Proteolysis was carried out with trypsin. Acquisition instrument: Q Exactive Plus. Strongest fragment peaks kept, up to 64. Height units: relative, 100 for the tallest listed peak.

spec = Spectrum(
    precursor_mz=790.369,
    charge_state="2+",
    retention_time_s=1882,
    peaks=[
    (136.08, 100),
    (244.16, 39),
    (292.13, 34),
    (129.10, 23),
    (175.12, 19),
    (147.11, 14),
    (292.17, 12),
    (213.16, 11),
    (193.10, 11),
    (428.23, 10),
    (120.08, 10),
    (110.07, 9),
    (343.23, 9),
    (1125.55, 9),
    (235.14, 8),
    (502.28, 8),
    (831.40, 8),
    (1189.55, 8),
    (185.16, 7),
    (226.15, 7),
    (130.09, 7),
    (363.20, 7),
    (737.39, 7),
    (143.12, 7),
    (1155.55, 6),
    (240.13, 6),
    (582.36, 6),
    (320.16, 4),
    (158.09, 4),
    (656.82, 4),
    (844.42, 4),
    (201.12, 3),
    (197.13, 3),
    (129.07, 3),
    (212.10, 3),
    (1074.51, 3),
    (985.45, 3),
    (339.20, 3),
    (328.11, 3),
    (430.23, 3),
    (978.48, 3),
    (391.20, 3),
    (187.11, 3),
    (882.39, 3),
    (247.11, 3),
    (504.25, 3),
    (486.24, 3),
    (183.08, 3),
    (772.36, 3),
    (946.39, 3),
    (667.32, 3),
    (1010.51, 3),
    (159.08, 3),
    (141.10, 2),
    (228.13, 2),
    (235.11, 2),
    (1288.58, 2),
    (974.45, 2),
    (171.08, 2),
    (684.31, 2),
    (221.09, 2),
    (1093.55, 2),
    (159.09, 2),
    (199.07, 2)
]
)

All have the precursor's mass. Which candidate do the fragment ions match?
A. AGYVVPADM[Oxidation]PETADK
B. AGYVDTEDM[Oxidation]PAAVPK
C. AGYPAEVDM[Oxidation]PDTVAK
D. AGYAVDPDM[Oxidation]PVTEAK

B, sequence AGYVDTEDM[Oxidation]PAAVPK.

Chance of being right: 0.99
Ion assignments: 147.11 -> y1; 244.16 -> y2; 343.23 -> y3; 582.36 -> y6; 844.42 -> y8; 1074.51 -> y10; 129.07 -> b2; 292.13 -> b3; 391.20 -> b4; 129.10 -> y1-H2O; 130.09 -> y1-NH3; 226.15 -> y2-H2O; 1010.51 -> y10-CH4SO; 1125.55 -> y11-CH4SO; 363.20 -> a4; 193.10 -> internal GY-CO; 197.13 -> internal VP; 221.09 -> internal GY; 240.13 -> internal PAA; 320.16 -> internal GYV; 339.20 -> internal PAAV; 136.08 -> immonium Y